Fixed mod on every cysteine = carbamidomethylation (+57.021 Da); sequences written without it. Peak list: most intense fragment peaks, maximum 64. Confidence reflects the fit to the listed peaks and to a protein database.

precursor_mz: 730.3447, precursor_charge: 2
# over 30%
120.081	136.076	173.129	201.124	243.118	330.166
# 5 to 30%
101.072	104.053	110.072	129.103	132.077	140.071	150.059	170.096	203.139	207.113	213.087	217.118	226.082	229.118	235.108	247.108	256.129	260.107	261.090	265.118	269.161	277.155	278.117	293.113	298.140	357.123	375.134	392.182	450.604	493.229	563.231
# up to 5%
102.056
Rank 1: SLEYLDLSFNQM, probability 85%; alternatively something else, probability 15%
Modified residues: none | Calculated monoisotopic mass: 1458.6701 Da | Precursor error: +3.3 ppm | Bond coverage: 5 of 11 | Stretches of unproven order: S1-L2, L5-N10
Peaks accounted for:
  150.059 y1
  278.117 y2
  201.124 b2
  330.166 b3
  493.229 b4
  260.107 y2-H2O
  261.090 y2-NH3
  375.134 y3-NH3
  173.129 a2
  207.113 internal SF-CO
  229.118 internal LD
  235.108 internal SF
  265.118 internal EY-CO
  277.155 internal YL
  293.113 internal EY
  392.182 internal YLD
  101.072 Imm-Q
  102.056 Imm-E
  104.053 Imm-M
  120.081 Imm-F
  136.076 Imm-Y

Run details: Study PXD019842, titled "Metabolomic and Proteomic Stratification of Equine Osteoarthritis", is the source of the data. The sample was prepared from Equus caballus. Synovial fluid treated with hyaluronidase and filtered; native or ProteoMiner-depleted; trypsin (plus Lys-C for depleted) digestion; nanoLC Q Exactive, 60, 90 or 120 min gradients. Sample conditions: material: synovial fluid; extract: ProteoMiner depleted. Digestion enzyme: trypsin. These spectra were measured on Q Exactive.